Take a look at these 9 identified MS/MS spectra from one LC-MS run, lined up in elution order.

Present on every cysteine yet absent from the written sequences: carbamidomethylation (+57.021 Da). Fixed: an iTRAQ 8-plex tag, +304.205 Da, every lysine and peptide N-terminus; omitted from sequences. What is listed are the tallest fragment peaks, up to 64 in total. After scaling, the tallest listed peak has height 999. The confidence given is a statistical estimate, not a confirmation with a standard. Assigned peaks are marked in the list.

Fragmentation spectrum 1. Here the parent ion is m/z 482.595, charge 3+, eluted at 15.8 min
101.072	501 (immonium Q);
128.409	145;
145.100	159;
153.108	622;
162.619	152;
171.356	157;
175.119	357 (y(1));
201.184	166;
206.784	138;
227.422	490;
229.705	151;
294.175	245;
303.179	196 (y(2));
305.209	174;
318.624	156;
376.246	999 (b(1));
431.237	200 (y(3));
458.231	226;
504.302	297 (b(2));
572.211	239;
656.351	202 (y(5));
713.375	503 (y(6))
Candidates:
* AQTQGPQQQR: 99%
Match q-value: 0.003

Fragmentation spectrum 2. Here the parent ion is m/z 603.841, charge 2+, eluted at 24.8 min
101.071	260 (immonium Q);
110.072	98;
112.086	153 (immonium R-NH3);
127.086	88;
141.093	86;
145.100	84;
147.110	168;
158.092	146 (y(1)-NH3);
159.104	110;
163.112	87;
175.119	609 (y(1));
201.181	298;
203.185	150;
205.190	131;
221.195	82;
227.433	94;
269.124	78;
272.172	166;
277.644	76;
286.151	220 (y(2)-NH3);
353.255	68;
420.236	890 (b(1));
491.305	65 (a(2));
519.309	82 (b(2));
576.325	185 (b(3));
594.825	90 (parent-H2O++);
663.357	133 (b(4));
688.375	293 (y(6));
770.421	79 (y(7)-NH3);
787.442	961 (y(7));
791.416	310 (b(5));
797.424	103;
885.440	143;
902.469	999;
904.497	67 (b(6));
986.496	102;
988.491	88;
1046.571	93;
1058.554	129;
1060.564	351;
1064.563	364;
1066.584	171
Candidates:
* DVGSQLQR: 99%
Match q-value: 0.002

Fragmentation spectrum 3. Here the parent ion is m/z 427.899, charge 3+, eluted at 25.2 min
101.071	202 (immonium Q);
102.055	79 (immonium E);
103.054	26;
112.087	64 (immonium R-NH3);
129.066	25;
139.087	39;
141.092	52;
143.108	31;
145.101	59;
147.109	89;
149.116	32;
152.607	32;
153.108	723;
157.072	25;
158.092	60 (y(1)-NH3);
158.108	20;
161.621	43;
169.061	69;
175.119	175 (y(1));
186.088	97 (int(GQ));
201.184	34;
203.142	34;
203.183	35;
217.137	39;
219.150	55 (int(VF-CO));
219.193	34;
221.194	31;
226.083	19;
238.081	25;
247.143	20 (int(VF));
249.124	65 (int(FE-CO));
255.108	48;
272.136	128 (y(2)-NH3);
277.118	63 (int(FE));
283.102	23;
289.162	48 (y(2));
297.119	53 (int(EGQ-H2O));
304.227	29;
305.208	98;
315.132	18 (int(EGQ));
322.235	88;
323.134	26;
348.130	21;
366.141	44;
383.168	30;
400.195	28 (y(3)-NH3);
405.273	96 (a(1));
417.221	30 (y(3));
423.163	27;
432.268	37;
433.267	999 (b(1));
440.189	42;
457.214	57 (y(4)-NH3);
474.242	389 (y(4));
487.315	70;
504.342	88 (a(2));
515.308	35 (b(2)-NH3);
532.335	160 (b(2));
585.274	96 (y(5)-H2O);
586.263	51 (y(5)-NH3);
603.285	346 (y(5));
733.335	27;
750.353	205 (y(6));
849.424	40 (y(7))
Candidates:
* QVFEGQNR: 99%
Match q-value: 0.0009

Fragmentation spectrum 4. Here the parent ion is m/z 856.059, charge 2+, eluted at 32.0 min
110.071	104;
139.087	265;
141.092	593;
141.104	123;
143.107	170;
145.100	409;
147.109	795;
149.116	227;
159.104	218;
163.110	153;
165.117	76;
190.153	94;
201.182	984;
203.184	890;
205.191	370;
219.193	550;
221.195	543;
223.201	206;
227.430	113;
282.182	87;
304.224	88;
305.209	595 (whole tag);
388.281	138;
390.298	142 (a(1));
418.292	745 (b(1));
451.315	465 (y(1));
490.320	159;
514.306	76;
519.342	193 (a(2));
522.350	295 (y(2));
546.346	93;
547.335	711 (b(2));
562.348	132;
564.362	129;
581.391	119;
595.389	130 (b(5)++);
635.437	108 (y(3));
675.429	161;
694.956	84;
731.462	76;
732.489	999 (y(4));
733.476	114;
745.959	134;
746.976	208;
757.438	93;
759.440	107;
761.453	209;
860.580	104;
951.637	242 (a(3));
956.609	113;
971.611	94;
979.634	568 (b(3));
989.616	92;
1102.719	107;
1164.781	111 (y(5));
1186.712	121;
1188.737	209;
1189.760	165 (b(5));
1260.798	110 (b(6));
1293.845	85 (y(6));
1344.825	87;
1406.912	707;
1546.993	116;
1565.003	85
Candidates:
* LEKPLAK: 99%
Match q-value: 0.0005

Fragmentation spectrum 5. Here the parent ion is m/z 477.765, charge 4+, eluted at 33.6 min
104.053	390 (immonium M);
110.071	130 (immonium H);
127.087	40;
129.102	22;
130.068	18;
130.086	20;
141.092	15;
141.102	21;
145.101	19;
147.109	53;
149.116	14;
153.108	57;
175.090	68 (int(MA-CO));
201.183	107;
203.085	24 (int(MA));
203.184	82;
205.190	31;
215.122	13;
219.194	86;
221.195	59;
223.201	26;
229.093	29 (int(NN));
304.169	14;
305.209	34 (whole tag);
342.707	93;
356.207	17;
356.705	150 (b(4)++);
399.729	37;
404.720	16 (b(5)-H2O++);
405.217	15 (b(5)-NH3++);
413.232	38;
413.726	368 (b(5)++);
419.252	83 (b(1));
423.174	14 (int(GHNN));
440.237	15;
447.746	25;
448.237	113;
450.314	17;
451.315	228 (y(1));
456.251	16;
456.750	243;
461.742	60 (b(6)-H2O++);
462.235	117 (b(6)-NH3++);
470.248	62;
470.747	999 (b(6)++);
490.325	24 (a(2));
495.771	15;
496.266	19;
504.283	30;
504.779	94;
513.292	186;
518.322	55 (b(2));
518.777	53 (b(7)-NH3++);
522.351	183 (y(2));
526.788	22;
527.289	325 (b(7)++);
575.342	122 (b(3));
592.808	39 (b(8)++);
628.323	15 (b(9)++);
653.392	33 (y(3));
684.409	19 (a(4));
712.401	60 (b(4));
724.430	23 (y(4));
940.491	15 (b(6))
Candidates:
* NVGHNNLMAMAK: 99%
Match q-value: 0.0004

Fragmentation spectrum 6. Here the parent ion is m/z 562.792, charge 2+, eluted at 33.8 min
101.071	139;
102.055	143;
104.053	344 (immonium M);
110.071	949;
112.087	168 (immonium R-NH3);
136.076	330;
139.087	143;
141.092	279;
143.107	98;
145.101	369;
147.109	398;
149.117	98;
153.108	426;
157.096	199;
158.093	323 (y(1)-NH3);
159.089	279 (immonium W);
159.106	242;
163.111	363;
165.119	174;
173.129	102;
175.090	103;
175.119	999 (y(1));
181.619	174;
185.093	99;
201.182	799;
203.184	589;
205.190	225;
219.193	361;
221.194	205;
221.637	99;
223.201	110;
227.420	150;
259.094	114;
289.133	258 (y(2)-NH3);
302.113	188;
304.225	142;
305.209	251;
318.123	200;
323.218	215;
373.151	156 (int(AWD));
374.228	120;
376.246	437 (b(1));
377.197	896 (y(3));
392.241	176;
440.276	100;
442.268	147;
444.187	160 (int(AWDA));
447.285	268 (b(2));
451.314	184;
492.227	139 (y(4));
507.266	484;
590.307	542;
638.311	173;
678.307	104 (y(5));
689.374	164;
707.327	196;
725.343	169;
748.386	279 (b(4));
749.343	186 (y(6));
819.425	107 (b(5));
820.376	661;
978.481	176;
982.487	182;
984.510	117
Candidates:
* AAWDAMR: 98%
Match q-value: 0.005

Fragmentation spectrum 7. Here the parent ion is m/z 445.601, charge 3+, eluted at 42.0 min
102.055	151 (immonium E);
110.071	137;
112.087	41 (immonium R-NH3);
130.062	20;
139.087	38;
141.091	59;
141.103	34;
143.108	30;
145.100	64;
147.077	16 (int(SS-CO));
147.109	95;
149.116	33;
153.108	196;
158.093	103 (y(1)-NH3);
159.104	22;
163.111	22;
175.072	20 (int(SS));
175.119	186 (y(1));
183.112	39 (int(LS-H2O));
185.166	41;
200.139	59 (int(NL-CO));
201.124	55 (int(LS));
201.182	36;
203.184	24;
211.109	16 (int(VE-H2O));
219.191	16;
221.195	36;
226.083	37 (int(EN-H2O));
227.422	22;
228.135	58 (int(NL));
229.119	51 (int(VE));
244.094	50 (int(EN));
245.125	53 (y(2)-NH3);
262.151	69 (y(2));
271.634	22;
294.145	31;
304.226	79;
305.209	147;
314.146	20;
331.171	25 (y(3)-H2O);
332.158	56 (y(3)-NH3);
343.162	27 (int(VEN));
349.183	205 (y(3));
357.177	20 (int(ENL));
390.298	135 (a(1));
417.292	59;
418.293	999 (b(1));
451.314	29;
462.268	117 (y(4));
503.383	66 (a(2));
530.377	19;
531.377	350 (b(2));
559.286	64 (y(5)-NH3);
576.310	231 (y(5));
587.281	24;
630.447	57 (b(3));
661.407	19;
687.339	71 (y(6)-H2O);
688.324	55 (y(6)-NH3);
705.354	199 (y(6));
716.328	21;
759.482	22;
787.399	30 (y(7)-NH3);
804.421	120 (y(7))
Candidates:
* LIVENLSSR: 99%
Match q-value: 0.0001

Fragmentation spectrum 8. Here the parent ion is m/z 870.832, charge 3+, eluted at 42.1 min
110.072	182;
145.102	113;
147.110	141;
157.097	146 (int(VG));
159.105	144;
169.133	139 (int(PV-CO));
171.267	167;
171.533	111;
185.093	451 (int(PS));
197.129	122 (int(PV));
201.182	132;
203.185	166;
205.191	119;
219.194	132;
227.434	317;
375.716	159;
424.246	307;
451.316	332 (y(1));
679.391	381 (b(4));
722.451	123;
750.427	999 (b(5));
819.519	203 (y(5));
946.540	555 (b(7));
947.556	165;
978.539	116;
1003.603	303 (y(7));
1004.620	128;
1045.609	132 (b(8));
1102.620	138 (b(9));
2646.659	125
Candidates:
* SSSLAPVVGTTTTTPSPSAIK: 90%
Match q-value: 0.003

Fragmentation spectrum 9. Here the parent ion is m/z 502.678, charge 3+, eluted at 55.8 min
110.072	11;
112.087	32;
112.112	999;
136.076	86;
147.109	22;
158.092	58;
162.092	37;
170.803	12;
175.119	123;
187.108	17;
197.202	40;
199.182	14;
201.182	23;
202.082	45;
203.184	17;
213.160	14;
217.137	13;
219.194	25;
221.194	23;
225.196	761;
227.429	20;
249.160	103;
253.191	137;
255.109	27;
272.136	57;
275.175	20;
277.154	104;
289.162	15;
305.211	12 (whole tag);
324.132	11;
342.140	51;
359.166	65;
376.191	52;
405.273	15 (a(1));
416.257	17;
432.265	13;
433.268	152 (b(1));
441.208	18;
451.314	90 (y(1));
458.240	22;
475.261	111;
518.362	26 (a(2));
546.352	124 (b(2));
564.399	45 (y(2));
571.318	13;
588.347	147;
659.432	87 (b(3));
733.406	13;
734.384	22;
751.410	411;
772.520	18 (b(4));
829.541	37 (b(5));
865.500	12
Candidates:
* QLLIGLLK: 90%
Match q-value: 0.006

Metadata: The specimen is from Capra hircus. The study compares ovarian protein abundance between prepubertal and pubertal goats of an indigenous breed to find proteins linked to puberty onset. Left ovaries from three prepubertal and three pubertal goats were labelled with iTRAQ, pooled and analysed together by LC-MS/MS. Recorded for this sample: strain: Anhui white goat; material: ovary; itraq mix: prepubertal and pubertal ovaries. Enzyme used for proteolysis: trypsin. The instrument was Q Exactive HF.